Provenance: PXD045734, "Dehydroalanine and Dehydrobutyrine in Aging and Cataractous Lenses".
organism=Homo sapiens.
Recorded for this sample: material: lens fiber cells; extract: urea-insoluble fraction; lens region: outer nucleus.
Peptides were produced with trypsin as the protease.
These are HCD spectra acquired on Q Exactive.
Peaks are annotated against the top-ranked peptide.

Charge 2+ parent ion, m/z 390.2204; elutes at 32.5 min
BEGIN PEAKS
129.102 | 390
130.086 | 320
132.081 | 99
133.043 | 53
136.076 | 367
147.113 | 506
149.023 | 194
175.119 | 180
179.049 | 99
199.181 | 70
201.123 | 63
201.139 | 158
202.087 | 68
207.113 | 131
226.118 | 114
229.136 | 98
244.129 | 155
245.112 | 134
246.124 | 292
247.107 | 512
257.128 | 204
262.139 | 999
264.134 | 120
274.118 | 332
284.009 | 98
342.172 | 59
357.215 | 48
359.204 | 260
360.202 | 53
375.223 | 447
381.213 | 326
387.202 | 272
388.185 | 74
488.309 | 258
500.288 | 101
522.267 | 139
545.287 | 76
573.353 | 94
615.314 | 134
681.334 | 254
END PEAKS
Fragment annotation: y(1) +K at 147.113; y(2) +D at 262.139; y(3) +L at 375.223; y(1)-H2O at 129.102; y(1)-NH3 at 130.086; y(2)-H2O at 244.129; y(2)-NH3 at 245.112; y(3)-H2O at 357.215; b(4)-H2O at 387.202; b(5)-H2O at 500.288; b(6)-H2O at 615.314; parent-H2O 2+ at 381.213; Y immonium at 136.076
Peptide call: IAYGLDK
How sure: long shot, 20%
Lower-ranked matches: LAYGLDK (long shot, 20%)
The sequence fits with Ile and with Leu.
Observed mass: 778.426 Da